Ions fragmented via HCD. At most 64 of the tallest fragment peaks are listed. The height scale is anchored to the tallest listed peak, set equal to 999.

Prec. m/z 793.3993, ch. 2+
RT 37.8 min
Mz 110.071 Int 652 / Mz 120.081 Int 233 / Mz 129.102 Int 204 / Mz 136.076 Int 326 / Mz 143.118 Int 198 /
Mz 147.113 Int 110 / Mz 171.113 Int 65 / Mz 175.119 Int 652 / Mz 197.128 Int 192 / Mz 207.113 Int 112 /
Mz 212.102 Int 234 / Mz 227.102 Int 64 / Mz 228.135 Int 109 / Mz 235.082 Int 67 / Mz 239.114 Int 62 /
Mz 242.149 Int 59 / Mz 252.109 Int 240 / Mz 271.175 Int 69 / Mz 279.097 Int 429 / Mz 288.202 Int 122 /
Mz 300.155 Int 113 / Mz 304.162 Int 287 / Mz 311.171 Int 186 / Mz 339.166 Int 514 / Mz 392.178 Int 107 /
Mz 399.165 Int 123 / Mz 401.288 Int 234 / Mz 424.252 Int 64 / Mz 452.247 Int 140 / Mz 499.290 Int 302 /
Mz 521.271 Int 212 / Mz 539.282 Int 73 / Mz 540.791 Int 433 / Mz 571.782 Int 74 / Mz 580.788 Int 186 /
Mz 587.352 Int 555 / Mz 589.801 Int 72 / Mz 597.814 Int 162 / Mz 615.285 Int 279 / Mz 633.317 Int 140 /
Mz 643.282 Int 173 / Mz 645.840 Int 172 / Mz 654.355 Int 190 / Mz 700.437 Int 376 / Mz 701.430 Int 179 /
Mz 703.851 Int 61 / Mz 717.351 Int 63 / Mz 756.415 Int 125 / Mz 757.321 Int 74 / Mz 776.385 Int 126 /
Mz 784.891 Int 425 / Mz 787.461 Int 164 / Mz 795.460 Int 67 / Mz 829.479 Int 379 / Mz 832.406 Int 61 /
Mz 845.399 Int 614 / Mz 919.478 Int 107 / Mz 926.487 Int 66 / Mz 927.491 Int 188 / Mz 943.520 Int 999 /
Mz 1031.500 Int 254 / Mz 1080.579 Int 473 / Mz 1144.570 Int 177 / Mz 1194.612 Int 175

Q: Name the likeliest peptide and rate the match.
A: YDLNHNEIGELIR, probability 99%

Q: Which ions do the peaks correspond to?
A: Imm-H 110.071 | Imm-Y 136.076 | int(IG-CO) 143.118 | int(IG) 171.113 | y1 175.119 | int(LN) 228.135 | int(NH) 252.109 | y2-NH3 271.175 | b2 279.097 | y2 288.202 | int(EIG) 300.155 | b3 392.178 | y3 401.288 | y9(2+) 540.791 | y5 587.352 | y10(2+) 597.814 | a5 615.285 | b5 643.282 | y11-NH3(2+) 645.840 | y11(2+) 654.355 | y6 700.437 | b6 757.321 | precursor-NH3(2+) 784.891 | y7 829.479 | y8-NH3 926.487 | y8 943.520 | y9 1080.579 | y10 1194.612

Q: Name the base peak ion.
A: m/z 943.520: y8, the last 8 residues (NEIGELIR), charge 1+.

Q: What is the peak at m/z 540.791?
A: At m/z 540.791 the ion is y9(2+), which denotes the last 9 residues (HNEIGELIR), charge 2+.

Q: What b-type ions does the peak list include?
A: b2, b3, b5 and b6.